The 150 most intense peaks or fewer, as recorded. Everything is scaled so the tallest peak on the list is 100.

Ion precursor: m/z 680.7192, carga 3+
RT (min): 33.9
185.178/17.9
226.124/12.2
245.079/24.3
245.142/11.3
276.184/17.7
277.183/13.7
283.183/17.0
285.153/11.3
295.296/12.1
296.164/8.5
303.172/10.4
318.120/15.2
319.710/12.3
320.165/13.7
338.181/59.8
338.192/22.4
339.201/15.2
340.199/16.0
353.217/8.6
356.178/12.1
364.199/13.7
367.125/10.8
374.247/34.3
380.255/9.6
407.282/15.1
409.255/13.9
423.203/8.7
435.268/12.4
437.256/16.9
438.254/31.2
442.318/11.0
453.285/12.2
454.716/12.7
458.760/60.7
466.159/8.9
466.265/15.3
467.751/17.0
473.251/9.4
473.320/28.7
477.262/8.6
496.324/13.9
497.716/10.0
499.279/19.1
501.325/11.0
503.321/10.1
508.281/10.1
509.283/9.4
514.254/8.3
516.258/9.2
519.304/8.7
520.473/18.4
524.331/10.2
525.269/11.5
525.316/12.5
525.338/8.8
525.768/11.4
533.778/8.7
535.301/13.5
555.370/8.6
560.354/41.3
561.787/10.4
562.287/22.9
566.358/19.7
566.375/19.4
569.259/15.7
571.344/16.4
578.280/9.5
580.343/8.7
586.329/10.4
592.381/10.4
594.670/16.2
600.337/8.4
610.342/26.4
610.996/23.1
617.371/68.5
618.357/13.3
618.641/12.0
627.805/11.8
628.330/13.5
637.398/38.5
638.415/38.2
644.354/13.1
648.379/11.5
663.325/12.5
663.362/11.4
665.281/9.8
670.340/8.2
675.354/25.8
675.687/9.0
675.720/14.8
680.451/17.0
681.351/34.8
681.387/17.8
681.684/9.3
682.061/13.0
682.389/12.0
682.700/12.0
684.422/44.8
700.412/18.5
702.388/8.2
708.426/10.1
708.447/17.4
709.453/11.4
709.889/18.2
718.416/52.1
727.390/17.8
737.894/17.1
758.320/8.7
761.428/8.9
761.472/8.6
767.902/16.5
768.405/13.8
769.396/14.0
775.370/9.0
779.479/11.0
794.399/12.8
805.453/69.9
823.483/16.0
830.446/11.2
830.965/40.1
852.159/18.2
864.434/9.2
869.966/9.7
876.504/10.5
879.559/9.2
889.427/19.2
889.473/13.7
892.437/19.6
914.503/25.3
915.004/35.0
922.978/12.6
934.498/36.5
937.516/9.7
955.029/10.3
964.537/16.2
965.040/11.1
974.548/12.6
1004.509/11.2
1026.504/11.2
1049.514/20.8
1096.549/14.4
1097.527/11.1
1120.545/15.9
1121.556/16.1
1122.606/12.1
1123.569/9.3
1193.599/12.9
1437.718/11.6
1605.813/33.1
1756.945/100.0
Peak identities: y3 374.247; y4 473.320; y5 560.354; y6 617.371; y7 718.416; y8 805.453; y9 934.498; y9^2+ 467.751; y10 1049.514; y10^2+ 525.269; y11 1120.545; y15^2+ 737.894; y17^2+ 830.446; y18 1756.945; y19^2+ 914.503; b6 566.358; b11^2+ 496.324; b13^2+ 618.357; y6-NH3 600.337; y7-H2O 700.412; y10-H2O^2+ 516.258; y18-H2O^2+ 869.966; y20-H2O^2+ 955.029; internal-PGKG 340.199; internal-PGKGI 453.285; y10^2+ iso1 525.768; y19^2+ iso1 915.004; y11 iso1 1121.556
Call: IVAPGKGILAADESTGSVAKR, probability 0.99
PTMs: none | Molecular formula: C88H154N26O29 | Monoisotopic mass: 2039.1375 Da | Precursor mass error: -0.8 ppm | Observed mass: 2039.136 Da | Residues whose order the peaks leave open: I1-V2, G5-K6, G7-A10, A19-R21

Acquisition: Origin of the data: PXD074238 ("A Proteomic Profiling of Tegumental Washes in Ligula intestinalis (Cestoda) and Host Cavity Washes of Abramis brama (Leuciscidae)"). Experimental condition: extract: PBS wash with protease inhibitors. Cleavage enzyme: trypsin. Instrument = timsTOF Pro.